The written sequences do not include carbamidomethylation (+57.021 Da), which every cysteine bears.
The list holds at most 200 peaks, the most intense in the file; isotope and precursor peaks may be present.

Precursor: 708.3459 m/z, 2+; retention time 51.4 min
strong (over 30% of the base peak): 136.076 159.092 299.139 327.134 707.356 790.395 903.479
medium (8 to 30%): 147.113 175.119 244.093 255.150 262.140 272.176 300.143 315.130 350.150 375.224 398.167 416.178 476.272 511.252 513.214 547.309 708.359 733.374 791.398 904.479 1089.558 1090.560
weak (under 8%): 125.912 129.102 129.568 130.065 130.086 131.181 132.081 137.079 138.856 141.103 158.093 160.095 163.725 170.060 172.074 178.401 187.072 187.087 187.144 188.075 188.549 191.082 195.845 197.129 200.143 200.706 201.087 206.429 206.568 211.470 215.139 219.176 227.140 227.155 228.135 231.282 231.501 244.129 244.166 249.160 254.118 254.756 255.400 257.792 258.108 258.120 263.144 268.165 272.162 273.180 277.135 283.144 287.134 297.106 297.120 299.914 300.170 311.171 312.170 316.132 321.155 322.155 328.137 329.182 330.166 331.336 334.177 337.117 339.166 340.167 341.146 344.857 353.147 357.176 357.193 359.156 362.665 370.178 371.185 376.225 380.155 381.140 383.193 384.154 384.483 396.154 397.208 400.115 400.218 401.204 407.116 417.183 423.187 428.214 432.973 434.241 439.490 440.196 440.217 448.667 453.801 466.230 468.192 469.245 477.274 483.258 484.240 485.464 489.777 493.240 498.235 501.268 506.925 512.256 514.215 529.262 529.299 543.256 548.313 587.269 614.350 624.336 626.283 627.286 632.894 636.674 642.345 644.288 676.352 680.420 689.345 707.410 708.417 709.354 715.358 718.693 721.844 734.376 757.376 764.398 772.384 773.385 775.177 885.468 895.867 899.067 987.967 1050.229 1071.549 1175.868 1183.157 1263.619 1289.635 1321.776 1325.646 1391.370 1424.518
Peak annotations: 129.10: y1-H2O+; 130.09: y1-NH3+; 136.08: immonium Y; 137.08: immonium Y iso1; 147.11: y1+; 159.09: immonium W; 160.10: immonium W iso1; 187.07: int. GE; 187.14: int. TL-CO; 197.13: int. TL-H2O; 201.09: int. EA; 215.14: int. TL; 228.14: int. IGG; 244.09: int. GGE; 244.13: y2-H2O+; 258.11: int. GEA; 262.14: y2+; 263.14: y2+ iso1; 272.18: int. WI-CO; 273.18: int. WI-CO iso1; 299.14: a2+; 300.14: a2+ iso1; 300.17: int. WI; 315.13: int. GGEA; 316.13: int. GGEA iso1; 322.16: int. YW-CO; 327.13: b2+; 328.14: b2+ iso1; 330.17: y6-NH3++; 350.15: int. YW; 357.18: int. IGGE; 357.19: int. WIG; 359.16: int. GEAT; 375.22: y3+; 376.23: y3+ iso1; 401.20: int. ATLD; 476.27: y4+; 477.27: y4+ iso1; 513.21: b3+; 514.22: b3+ iso1; 529.30: y5-H2O+; 547.31: y5+; 548.31: y5+ iso1; 676.35: y6+; 715.36: y7-H2O+; 733.37: y7+; 734.38: y7+ iso1; 772.38: y8-H2O+; 773.39: y8-H2O+ iso1; 790.40: y8+; 791.40: y8+ iso1; 885.47: y9-H2O+; 903.48: y9+; 904.48: y9+ iso1; 1071.55: y10-H2O+; 1089.56: y10+; 1090.56: y10+ iso1
Interpretation: YYWIGGEATLDK (confidence 0.99)
Calculated mass: 1414.6769 Da
Protein: Protein flightless-1 homolog (FLII, Q13045)
Residues: 546-557
Species: Homo sapiens

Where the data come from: The material is from Homo sapiens. Experimental condition: clinical group: histologically normal; time: adult; material: monocytes; extract: basic reversed-phase peptide fractionation; method: basic reversed-phase fractionation, LTQ Orbitrap Elite; fraction: 26. Peptides were fragmented with HCD.